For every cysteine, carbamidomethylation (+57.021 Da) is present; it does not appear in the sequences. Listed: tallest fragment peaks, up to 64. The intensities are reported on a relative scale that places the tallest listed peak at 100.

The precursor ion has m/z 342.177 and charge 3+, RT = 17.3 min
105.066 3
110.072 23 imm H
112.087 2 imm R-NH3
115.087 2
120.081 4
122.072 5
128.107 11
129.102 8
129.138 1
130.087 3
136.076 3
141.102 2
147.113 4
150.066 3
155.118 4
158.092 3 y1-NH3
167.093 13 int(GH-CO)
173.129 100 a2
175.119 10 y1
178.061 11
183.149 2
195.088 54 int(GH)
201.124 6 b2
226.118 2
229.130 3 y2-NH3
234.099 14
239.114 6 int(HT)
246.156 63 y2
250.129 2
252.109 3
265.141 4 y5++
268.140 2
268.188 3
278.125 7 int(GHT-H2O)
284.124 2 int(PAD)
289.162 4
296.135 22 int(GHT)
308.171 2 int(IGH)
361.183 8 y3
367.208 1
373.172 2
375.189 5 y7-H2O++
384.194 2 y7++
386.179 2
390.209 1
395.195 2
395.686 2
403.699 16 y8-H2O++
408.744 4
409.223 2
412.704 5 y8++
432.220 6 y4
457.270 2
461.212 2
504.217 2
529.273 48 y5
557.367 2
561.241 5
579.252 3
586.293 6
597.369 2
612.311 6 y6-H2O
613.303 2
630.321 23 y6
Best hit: SIGHTPADAR
Match probability: 99%
Formula: C42H69N15O15
Calculated monoisotopic mass: 1023.5098 Da
Backbone bonds with an ion: 8 of 9
Protein's organism: Homo sapiens

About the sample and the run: The sample derives from Homo sapiens. Experimental condition: strain: MCF7; material: cell line. Fragmentation: HCD.